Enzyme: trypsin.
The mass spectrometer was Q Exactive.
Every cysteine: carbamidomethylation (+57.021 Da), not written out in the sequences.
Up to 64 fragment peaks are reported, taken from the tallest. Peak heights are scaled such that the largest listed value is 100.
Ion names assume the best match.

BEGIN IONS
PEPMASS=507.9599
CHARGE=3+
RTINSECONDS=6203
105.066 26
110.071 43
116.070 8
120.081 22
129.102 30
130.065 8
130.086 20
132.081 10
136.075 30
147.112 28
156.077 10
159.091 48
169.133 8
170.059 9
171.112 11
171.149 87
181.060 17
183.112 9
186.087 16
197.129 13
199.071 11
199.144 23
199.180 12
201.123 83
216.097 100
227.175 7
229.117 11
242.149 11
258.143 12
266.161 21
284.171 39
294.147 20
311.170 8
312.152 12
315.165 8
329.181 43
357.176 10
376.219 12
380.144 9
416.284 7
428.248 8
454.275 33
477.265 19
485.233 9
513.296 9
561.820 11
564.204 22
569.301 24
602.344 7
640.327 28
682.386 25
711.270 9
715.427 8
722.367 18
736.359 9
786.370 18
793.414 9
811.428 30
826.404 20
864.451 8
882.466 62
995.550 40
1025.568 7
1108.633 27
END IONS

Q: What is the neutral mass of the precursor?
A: It is 1520.858 Da, since (m/z − 1.00728) × 3 gives that value.

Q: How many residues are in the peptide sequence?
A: Its length is 14 residues.

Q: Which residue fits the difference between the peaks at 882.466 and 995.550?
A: The residue mass of leucine or isoleucine (L/I) is 113.084, which matches the gap of 113.084.

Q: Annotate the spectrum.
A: 171.149: a2, 882.466: y8, 329.181: int SQL, 110.071: immonium H, 995.550: y9, 284.171: y2, 454.275: y4, 811.428: y7, 129.102: y1-H2O, 147.112: y1, 1108.633: y10, 682.386: y6, 569.301: y5, 199.144: b2, 266.161: y2-H2O, 130.086: y1-NH3, 793.414: y7-H2O, 315.165: int VSQ, 311.170: int SQL-H2O, 864.451: y8-H2O, 428.248: int VSQL

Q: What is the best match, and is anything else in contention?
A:
#1 VVSQLLAELDGLHK, probability 0.99

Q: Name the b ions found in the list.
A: b2.

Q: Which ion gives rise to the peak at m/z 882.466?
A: At m/z 882.466 the ion is y8, which denotes the last 8 residues (AELDGLHK), charge 1+.